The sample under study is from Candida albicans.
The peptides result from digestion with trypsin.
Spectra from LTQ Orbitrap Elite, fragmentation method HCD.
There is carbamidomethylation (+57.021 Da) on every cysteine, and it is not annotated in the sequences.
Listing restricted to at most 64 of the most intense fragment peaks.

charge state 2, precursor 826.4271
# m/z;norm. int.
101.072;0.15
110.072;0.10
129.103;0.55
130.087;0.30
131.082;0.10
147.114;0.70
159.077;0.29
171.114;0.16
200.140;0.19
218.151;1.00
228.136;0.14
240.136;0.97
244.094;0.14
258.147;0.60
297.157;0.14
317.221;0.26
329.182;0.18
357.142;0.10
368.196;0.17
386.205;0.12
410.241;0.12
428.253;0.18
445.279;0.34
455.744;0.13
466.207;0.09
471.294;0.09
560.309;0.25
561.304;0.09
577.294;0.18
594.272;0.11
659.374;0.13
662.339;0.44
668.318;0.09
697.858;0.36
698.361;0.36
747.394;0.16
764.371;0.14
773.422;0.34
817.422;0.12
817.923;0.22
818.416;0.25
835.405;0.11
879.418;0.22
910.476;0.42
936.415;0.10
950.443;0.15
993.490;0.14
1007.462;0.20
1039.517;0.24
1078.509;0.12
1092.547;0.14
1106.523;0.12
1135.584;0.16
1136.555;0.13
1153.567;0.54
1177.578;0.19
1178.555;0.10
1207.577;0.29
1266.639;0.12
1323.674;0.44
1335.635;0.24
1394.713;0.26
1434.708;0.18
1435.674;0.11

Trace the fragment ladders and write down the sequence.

Precursor at m/z 826.4271 and 2+, hence neutral mass 1650.840 Da.

From a start of water plus a proton (19.018), the y ions read from the C-terminal end:
y1 147.114: +128.096 = K
y2 218.151: +71.037 = A
y3 317.221: +99.070 = V
y4 445.279: +128.058 = Q
y5 560.309: +115.030 = D
y6 659.374: +99.065 = V
y7 773.422: +114.048 = N
y8 910.476: +137.054 = H
y9 1039.517: +129.041 = E
y10 1153.567: +114.050 = N
y11 1266.639: +113.072 = L/I
y12 1323.674: +57.035 = G
y13 1394.713: +71.039 = A
From the last y ion to the whole peptide (MH+): 257.13 = a gap that fits A + W, or E + K, or R + T (order open)

b ladder, starting at 1.007 for a proton, read from the N-terminus:
b2 159.077: +158.070 = a gap that fits A + S, or G + T (order open)
b3 258.147: +99.070 = V
b4 329.182: +71.035 = A
b5 386.205: +57.023 = G
b 993.490: +607.285 = unidentified residues
b 1092.547: +99.057 = V
b 1207.577: +115.030 = D
b 1335.635: +128.058 = Q
b 1434.708: +99.073 = V
Mass difference, last b ion to MH+ minus H2O: 199.13 = a gap that fits A + K (order open)

Partial sequence: {158.070}VAGLNEHNVDQVAK. I and L are not distinguished.

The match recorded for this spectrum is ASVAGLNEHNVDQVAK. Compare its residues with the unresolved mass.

AS accounts for the 158.070 gap (calc. 158.069).
The whole peptide comes to 1650.833 Da, against 1650.840 measured.

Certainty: very high, 99%
Explained peaks:
| m/z | ion |
|---|---|
| 101.072 | imm Q |
| 110.072 | imm H |
| 129.103 | y1-H2O |
| 130.087 | y1-NH3 |
| 131.082 | a2 |
| 147.114 | y1 |
| 159.077 | b2 |
| 171.114 | internal-VA |
| 200.140 | y2-H2O |
| 218.151 | y2 |
| 228.136 | internal-LN |
| 240.136 | b3-H2O |
| 244.094 | internal-NE |
| 258.147 | b3 |
| 317.221 | y3 |
| 329.182 | b4 |
| 368.196 | b5-H2O |
| 386.205 | b5 |
| 428.253 | y4-NH3 |
| 445.279 | y4 |
| 455.744 | y8 2+ |
| 466.207 | internal-HNVD |
| 560.309 | y5 |
| 659.374 | y6 |
| 662.339 | y12 2+ |
| 668.318 | b13 2+ |
| 697.858 | y13 2+ |
| 698.361 | y13 2+ isotope |
| 747.394 | y14 2+ |
| 773.422 | y7 |
| 817.422 | p-H2O 2+ |
| 817.923 | p-NH3 2+ |
| 910.476 | y8 |
| 993.490 | b10 |
| 1039.517 | y9 |
| 1092.547 | b11 |
| 1153.567 | y10 |
| 1207.577 | b12 |
| 1266.639 | y11 |
| 1323.674 | y12 |
| 1335.635 | b13 |
| 1394.713 | y13 |
| 1434.708 | b14 |